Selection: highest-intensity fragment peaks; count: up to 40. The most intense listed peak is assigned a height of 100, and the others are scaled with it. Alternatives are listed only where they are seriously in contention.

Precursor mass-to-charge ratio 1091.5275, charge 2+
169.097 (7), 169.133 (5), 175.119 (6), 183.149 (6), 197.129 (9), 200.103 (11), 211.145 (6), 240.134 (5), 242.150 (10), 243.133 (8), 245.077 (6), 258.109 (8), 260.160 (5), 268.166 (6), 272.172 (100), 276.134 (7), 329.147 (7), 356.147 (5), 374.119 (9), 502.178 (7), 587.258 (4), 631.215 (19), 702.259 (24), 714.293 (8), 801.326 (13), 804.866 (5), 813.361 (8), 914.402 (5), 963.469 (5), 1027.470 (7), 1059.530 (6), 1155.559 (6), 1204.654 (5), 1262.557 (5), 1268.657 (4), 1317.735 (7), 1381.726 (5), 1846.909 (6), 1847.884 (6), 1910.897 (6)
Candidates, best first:
* (+42.01)-SDEQEAVLLKAFQM(+15.99)FDPR: very strong, 99%
Modifications: acetylation on the N-terminus and oxidation on M14 | Elemental formula: C96H148N24O32S | Precursor error: -0.4 ppm | Share of listed intensity explained: 68% | Backbone bonds with an ion: 11 of 17 | From protein: EF-hand domain-containing protein (HERILL_LOCUS13769, A0A7R8Z2W9) | Protein positions: 2-19 | Measured neutral mass: 2181.040 Da
Ion assignments: 272.17 is y2, 702.26 is b6, 631.22 is b5, 801.33 is b7, 374.12 is b3, 258.11 is int. EQ, 1027.47 is y8, 329.15 is int. QEA, 1317.74 is y11-CH4SO, 276.13 is int. FQ, 502.18 is b4, 1155.56 is y9, 245.08 is b2, 1059.53 is precursor-CH4SO^2, 1910.90 is b16, 175.12 is y1, 963.47 is y8-CH4SO, 1204.65 is y10-CH4SO, 1381.73 is y11, 914.40 is b8, 1268.66 is y10

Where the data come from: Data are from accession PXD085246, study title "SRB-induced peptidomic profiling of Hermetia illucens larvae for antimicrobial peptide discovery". The sample was prepared from Hermetia illucens. Was there a digestion step? No, the peptides were measured without protease treatment. Which instrument and fragmentation? Q Exactive HF-X and HCD.